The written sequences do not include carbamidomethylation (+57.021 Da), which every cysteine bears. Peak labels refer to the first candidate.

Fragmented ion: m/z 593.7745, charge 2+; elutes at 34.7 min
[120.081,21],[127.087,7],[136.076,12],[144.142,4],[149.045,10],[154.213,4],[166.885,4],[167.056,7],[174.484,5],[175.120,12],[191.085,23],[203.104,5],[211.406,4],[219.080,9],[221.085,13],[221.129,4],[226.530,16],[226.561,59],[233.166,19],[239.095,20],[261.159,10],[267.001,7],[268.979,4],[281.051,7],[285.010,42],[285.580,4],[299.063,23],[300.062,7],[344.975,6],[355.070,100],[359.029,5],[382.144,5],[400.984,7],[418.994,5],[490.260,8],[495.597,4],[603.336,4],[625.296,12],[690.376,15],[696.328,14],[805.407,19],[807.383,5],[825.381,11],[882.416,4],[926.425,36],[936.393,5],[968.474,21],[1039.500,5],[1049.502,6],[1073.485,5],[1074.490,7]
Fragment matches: 175.120: y1 +R, 490.260: y4 +VSE, 603.336: y5 +I, 690.376: y6 +S, 805.407: y7 +D, 968.474: y8 +Y, 1039.500: y9 +A, 219.080: b2 +M(+15.99)A, 382.144: b3 +Y, 191.085: a2, 136.076: Y immonium
Peptide candidates:
- M(+15.99)AYDSIVSER - secure, 99%
Share of listed intensity explained: 20%; Cleavages seen: 7 of 9; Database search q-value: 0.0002
Further peaks fit a co-eluting peptide: IFTEAGETYR, charge 2, m/z 593.79; its peaks: 261.159: b2, 625.296: y5, 696.328: y6, 926.425: y8, 1073.485: y9

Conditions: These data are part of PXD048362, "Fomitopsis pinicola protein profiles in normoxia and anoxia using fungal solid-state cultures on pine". Source species: Fomitopsis pinicola. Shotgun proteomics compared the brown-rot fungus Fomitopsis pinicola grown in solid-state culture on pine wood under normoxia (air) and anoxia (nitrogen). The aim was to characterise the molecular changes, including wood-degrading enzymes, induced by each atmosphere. Cleaved with trypsin. The instrument used was Orbitrap Exploris 480.